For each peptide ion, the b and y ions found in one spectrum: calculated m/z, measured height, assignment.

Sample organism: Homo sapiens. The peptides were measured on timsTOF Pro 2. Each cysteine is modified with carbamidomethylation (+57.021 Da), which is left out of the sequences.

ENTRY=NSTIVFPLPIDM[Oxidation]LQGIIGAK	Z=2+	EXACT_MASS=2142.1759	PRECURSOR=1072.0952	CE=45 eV
275.171 (I=26.93) <y3>
303.130 (I=80.76) <b3>
388.255 (I=25.63) <y4>
416.214 (I=58.98) <b4>
515.282 (I=100.00) <b5>
558.361 (I=35.89) <y6>
662.351 (I=28.20) <b6>
686.420 (I=61.52) <y7>
872.488 (I=14.10) <b8>
1061.566 (I=32.06) <y10>
1271.703 (I=14.10) <y12>
1481.840 (I=14.10) <y14>
1628.908 (I=12.82) <y15>

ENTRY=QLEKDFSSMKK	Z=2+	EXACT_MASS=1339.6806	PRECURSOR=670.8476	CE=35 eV
371.193 (I=50.00) <b3>
406.248 (I=61.52) <y3>
493.280 (I=82.71) <y4>
580.312 (I=71.14) <y5>
727.381 (I=44.24) <y6>
842.408 (I=25.00) <y7>
970.503 (I=100.00) <y8>
1099.545 (I=19.23) <y9>

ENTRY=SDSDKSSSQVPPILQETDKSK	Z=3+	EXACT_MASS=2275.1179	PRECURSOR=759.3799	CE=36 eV
234.145 (I=4.10) <y2>
362.240 (I=4.10) <y3>
397.662 (I=31.96) <b8 2+>
405.125 (I=11.47) <b4>
461.691 (I=21.31) <b9 2+>
474.753 (I=15.58) <y8 2+>
477.267 (I=18.03) <y4>
511.225 (I=16.39) <b10 2+>
533.220 (I=25.42) <b5>
559.752 (I=18.85) <b11 2+>
578.314 (I=5.33) <y5>
579.822 (I=4.51) <y10 2+>
620.252 (I=8.20) <b6>
628.348 (I=100.00) <y11 2+>
664.820 (I=31.15) <b13 2+>
677.882 (I=26.22) <y12 2+>
707.284 (I=4.51) <b7>
707.357 (I=5.33) <y6>
721.362 (I=25.00) <b14 2+>
835.416 (I=10.25) <y7>
900.437 (I=20.08) <b17 2+>
922.375 (I=28.27) <b9>
936.507 (I=18.85) <y17 2+>
948.500 (I=4.10) <y8>
1021.443 (I=11.07) <b10>
1037.537 (I=4.10) <y19 2+>
1061.584 (I=11.07) <y9>
1158.636 (I=15.16) <y10>
1255.689 (I=18.03) <y11>